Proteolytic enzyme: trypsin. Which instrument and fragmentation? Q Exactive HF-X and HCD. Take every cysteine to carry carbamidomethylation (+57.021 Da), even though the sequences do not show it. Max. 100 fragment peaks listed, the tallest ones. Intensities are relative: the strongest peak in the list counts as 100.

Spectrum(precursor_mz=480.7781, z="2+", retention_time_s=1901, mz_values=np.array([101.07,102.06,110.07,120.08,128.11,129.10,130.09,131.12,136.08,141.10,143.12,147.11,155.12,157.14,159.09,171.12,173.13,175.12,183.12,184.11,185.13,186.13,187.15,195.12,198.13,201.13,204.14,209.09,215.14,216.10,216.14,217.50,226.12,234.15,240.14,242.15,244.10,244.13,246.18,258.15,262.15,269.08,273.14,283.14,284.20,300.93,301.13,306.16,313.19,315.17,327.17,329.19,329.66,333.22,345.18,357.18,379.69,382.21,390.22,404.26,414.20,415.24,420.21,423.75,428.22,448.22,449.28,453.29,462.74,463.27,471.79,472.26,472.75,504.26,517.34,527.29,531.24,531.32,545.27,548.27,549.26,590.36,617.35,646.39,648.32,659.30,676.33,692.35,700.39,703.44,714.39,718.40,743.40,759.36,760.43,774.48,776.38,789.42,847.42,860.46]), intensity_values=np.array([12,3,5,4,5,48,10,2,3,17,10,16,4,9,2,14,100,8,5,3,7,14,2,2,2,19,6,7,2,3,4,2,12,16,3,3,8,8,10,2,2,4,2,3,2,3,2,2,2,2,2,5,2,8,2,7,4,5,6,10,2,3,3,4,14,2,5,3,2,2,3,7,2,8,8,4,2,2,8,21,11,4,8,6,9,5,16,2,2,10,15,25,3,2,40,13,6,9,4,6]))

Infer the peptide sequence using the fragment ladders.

A precursor at m/z 480.7781 with charge 2+ means a neutral mass of 959.542 Da.

y series from the C-terminal end, starting value H2O + H+ (19.018):
y1 147.11: +128.09 = K
y2 234.15: +87.04 = S
y3 333.22: +99.07 = V
y4 404.26: +71.04 = A
y5 517.34: +113.08 = L/I
y6 646.39: +129.05 = E
y7 760.43: +114.04 = N
What remains between the final y ion and the whole peptide (MH+)? 200.12 = a gap consistent with L/I + S, or T + V

b-ion ladder, read starting at the N-terminus, from a single proton (1.007):
b2 201.13: +200.12 = a gap consistent with L/I + S, or T + V
b3 315.17: +114.04 = N

These steps get as far as [200.12]NELAVSK, leaving the gaps open. Each L may be isoleucine.

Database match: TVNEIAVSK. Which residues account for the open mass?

TV weighs 200.116, for the gap of 200.12.
The peptide's calculated mass is 959.529 Da.

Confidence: very high
Peaks accounted for: y1 147.11 | y2 234.15 | y3 333.22 | y4 404.26 | y5 517.34 | y6 646.39 | y7 760.43 | b2 201.13 | b3 315.17 | y1-H2O 129.10 | y1-NH3 130.09 | y2-H2O 216.14 | y7-NH3 743.40 | b2-H2O 183.12 | a2 173.13 | int(AVS-H2O) 240.14 | int(AVS) 258.15 | int(NEI) 357.18 | int(NEIA) 428.22 | imm(E) 102.06
Probable co-eluting peptide: VALQGNAMR, 2+, precursor 480.26. Ions: b2 171.12 | y1 175.12 | b3 284.20 | y2 306.16 | y5 548.27 | y6 676.33 | y7 789.42 | y8 860.46